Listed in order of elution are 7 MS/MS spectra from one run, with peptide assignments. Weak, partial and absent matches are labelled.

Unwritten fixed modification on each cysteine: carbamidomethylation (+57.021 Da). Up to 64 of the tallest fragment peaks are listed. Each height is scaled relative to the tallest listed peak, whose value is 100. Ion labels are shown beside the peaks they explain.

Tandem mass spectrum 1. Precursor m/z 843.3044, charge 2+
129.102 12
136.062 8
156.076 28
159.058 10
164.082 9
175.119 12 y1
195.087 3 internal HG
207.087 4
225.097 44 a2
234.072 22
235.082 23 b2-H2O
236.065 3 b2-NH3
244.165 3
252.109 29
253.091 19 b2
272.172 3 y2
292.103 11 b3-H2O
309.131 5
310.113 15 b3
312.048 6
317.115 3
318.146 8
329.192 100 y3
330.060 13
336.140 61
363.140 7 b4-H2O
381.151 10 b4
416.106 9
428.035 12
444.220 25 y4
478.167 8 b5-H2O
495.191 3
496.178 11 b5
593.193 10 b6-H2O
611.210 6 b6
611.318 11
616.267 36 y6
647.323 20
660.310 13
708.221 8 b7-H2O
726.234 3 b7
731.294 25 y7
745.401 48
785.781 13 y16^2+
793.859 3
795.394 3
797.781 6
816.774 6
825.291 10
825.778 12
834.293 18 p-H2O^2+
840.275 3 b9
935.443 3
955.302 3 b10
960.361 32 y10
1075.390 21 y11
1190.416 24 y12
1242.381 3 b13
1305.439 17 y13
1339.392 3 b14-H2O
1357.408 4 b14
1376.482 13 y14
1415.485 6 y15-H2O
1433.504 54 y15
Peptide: N[Deamidated]HGADDDGGDDGDDGPR
Assignment confidence: 0.99
Cleavages seen: 14 of 16
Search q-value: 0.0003
Observed mass: 1684.594 Da

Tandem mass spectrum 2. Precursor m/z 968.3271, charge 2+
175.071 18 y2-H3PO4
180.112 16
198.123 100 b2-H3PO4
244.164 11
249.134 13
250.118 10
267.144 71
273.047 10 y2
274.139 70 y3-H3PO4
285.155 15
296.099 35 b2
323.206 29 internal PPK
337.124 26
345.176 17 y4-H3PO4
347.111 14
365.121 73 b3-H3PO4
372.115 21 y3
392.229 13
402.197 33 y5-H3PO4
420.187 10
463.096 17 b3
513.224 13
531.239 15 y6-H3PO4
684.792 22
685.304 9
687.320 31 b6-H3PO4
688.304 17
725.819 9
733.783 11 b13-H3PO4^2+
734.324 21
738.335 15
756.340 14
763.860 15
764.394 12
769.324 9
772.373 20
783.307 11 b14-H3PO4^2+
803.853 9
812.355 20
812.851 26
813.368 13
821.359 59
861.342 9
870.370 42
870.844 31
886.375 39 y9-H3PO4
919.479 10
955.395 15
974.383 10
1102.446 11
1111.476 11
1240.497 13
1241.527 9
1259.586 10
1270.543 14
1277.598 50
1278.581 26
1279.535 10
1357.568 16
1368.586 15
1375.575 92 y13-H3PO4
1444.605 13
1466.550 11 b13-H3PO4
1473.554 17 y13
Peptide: S[Phospho]KS[Phospho]PPKS[Phospho]PEEEGAVS[Phospho]S
Assignment confidence: 0.80
Lower-ranked matches: S[Phospho]KS[Phospho]PPKS[Phospho]PEEEGAVSS[Phospho] 0.20
The site of the modification is ambiguous.
Observed mass: 1934.640 Da

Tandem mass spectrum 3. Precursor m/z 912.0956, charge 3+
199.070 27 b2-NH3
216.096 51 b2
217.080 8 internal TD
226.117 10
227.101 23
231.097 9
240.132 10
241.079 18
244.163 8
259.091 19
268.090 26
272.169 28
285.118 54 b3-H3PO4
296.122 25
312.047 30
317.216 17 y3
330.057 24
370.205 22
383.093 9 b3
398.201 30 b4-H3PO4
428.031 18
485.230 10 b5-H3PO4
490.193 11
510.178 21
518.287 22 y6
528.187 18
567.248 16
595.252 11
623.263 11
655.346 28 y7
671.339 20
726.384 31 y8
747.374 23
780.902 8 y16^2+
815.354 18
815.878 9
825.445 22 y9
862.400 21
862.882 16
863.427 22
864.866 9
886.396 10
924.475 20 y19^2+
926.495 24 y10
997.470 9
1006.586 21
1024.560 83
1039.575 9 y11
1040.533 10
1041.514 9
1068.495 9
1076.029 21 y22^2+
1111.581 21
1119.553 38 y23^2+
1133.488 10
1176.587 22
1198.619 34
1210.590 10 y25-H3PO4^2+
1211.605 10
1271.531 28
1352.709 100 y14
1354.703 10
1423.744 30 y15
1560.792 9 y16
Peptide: SQS[Phospho]LSSTDSSIHAPSEITVAHGSGLGK as its M+1 isotope
Assignment confidence: 0.98
Cleavages seen: 15 of 26
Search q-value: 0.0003
Observed mass: 2733.265 Da (M+1 peak)

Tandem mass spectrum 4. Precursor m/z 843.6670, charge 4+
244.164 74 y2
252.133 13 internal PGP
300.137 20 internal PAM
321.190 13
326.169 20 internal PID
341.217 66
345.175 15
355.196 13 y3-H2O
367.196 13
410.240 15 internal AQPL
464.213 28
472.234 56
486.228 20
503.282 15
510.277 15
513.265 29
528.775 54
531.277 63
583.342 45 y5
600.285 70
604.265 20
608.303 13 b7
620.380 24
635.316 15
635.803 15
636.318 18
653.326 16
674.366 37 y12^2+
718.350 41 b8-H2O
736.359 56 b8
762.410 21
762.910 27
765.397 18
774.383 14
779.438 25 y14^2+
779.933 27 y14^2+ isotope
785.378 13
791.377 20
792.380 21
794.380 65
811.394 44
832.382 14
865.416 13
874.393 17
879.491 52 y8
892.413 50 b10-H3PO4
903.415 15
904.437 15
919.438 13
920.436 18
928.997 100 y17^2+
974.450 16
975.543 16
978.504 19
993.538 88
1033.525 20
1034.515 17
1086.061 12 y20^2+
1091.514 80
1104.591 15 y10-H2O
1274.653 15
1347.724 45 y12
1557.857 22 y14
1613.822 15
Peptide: TPGPPSAQSS[Phospho]PIDAQPAMPLPQKDPAQPLEPK as its M+1 isotope
Assignment confidence: 0.80
Lower-ranked matches: TPGPPSAQS[Phospho]SPIDAQPAMPLPQKDPAQPLEPK as its M+1 isotope 0.05
The site of the modification is ambiguous.
Observed mass: 3370.639 Da (M+1 peak)

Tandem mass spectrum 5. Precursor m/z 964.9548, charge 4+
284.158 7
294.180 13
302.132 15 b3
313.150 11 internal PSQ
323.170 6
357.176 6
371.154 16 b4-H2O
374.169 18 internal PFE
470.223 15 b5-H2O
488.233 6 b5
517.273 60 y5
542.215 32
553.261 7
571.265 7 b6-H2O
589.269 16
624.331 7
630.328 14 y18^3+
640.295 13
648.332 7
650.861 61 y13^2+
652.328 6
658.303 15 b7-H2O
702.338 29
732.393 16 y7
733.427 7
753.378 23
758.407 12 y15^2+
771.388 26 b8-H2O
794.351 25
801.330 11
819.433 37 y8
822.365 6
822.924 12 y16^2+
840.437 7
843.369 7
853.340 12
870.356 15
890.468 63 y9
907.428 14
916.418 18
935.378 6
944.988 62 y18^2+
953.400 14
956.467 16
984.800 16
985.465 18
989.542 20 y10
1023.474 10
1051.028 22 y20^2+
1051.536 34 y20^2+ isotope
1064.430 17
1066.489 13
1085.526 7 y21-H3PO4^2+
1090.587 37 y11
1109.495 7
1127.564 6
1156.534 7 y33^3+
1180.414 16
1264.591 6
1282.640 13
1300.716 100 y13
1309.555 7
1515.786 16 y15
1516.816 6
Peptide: TAESVTSLPSQNNGTTS[Phospho]PDPFESQPLTVASSKPSSAR as its M+1 isotope
Assignment confidence: 0.60
Lower-ranked matches: TAESVTS[Phospho]LPSQNNGTTSPDPFESQPLTVASSKPSSAR as its M+1 isotope 0.05; TAESVTSLPS[Phospho]QNNGTTSPDPFESQPLTVASSKPSSAR as its M+1 isotope 0.05
The site of the modification is ambiguous.
Observed mass: 3855.790 Da (M+1 peak)

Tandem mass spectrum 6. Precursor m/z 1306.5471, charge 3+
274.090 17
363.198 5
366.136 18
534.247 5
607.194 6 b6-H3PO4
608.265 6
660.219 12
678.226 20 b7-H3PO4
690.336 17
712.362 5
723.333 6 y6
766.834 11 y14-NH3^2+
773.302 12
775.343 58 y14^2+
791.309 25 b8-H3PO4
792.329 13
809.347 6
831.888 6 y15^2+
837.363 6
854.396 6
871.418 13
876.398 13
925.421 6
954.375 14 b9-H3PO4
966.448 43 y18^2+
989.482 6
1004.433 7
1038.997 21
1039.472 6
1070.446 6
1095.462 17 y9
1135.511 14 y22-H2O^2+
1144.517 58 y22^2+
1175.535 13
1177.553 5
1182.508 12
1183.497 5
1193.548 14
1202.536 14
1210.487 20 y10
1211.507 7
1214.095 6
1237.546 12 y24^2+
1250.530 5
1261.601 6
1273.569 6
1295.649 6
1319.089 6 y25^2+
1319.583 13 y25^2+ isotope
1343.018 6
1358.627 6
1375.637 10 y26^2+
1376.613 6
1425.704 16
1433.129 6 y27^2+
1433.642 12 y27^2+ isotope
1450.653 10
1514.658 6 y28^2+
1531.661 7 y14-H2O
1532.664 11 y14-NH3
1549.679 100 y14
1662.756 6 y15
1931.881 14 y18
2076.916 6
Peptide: DSYS[Phospho]GDALYDLYADPDGSPATLPGGKDNEETSCLSR as its M+1 isotope
Assignment confidence: 0.50
Lower-ranked matches: DS[Phospho]YSGDALYDLYADPDGSPATLPGGKDNEETSCLSR as its M+1 isotope 0.35
The site of the modification is ambiguous.
Observed mass: 3916.619 Da (M+1 peak)

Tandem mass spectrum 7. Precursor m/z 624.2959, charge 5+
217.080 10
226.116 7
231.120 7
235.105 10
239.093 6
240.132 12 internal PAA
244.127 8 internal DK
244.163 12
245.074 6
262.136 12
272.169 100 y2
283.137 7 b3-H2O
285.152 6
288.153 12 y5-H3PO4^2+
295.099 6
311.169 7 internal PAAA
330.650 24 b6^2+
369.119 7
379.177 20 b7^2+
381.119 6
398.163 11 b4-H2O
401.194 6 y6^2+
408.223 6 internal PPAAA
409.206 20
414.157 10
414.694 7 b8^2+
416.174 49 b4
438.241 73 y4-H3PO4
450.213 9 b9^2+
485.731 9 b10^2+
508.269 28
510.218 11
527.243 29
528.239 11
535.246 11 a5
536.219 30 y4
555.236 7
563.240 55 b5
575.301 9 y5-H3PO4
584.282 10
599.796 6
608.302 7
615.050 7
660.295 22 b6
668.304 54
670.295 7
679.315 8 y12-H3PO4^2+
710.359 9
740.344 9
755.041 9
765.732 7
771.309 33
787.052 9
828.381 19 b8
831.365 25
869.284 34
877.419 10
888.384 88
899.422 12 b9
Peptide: GDKDFPPAAAQVAHQKPHASM[Oxidation]DKHPS[Phospho]PR as its M+1 isotope
Assignment confidence: 0.75
Lower-ranked matches: GDKDFPPAAAQVAHQKP[Oxidation]HASMDKHPS[Phospho]PR as its M+1 isotope 0.10
The site of the modification is ambiguous.
Organism: Macaca mulatta
Observed mass: 3116.443 Da (M+1 peak)

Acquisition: The study's record names Macaca mulatta and Rattus norvegicus. The study develops an antibody-free, single-shot LC-MS/MS method to profile phosphorylation across the whole heat-stable tau protein, first in young versus aged rat frontal cortex and then in rhesus macaque prefrontal cortex. Macaques of different ages, young (<18 years) and aged (>18 years), including an aged animal with known low tau phosphorylation, were analysed. Each sample was run as total lysate and after TiO2 phosphopeptide enrichment, using either DTT or TCEP reduction. Heat-stable (boiled, high salt, beta-mercaptoethanol) brain lysate; DTT or TCEP reduction, iodoacetamide alkylation, trypsin digestion, C18 desalting; total or TiO2-enriched phosphopeptides; nanoAcquity C18 140 min gradient, Q Exactive Plus, top-20 DDA HCD. Recorded for this sample: material: dorsolateral prefrontal cortex; time: 25.3 years of age; age group: aged; extract: heat-stable fraction, TiO2 phosphopeptide enrichment. Peptides were produced with trypsin as the protease.